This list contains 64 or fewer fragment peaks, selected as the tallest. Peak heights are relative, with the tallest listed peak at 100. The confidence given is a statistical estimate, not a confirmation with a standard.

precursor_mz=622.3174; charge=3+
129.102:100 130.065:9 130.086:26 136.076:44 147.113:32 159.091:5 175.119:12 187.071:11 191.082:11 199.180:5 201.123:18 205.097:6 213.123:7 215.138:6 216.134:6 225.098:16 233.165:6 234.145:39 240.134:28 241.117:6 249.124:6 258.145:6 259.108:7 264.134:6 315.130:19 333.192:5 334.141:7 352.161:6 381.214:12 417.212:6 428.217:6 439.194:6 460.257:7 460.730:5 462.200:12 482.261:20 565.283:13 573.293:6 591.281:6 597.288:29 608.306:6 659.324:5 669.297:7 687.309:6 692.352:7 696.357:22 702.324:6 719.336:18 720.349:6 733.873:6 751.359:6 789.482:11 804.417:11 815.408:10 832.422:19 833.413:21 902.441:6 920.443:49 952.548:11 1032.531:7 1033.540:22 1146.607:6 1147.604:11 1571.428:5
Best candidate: KEFGEQLISHVDTFSK
Probability correct: 99%
Other possibilities: -
Mods: none
Theoretical neutral mass: 1863.9367 Da
Precursor error: -3.4 ppm
Intensity explained: 72%
Bond coverage: 12 of 15
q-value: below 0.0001
Identified fragments:
129.102 y1-H2O
130.086 y1-NH3
147.113 y1
187.071 int. GE
201.123 int. IS
205.097 int. FG
216.134 y2-H2O
225.098 int. SH
234.145 y2
240.134 b2-H2O
241.117 b2-NH3
249.124 int. TF
258.145 b2
315.130 int. GEQ
334.141 int. EFG
352.161 int. HVD
381.214 y3
417.212 y7^2
428.217 int. GEQL
439.194 int. SHVD
460.730 y8^2
462.200 int. FGEQ
482.261 y4
591.281 b5
597.288 y5
692.352 b12^2
696.357 y6
719.336 b6
733.873 b13-H2O^2
804.417 y14^2
832.422 b7
833.413 y7
902.441 y8-H2O
920.443 y8
1032.531 b9
1033.540 y9
1146.607 y10

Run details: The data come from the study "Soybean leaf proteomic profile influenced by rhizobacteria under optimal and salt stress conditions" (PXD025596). In terms of species, the sample is from Glycine max. Conditions of this sample: material: leaf; setting: growth chamber, vermiculite; time: 28 days after planting. Protease for the digest: trypsin. These spectra were measured on Q Exactive HF.